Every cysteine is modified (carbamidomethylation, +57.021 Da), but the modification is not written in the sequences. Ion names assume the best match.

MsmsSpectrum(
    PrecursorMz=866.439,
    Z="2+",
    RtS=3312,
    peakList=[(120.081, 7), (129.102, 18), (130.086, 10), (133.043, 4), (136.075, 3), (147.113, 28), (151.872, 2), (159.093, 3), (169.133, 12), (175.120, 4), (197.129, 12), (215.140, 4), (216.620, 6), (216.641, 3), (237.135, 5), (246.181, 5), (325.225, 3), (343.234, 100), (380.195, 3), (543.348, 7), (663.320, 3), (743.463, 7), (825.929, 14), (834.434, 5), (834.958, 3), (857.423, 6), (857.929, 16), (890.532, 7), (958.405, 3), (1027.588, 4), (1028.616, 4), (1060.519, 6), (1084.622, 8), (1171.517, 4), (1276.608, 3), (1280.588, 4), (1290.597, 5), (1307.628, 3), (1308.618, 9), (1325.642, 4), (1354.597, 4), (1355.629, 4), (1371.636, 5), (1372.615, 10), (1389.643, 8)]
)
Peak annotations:
F immonium 120.081
y1-H2O 129.102
y1-NH3 130.086
y1 147.113
PV-CO internal 169.133
PV internal 197.129
y2 246.181
y3-H2O 325.225
y3 343.234
y5 543.348
y7 743.463
prec-CH4SO^2 834.434
prec-NH3^2 857.929
y8 890.532
y9 1027.588
y10 1084.622
b10-H2O 1171.517
b12-CH4SO 1325.642
b12-H2O 1371.636
b12-NH3 1372.615
b12 1389.643
Peptide call: QEDM(ox)KGHFSISIPVK (secure)
Formula: C76H122N20O24S
Theoretical neutral mass: 1730.8662 Da
Matched intensity: 72%
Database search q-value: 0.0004
Species: Homo sapiens
Measured neutral mass: 1730.863 Da
Residues the ladder does not order: Q1-K5, S9-I10, S11-I12

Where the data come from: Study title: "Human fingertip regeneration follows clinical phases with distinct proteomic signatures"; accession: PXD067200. Species sampled: Homo sapiens. Wound fluid proteins separated by gel; gel regions excised, reduced, alkylated, in-gel trypsin digested; retention time peptide standards spiked; nano-LC with trap column, 90 min gradient; Q Exactive HF data-dependent acquisition, label-free. The digest was prepared with trypsin. The measurements were made on Q Exactive HF.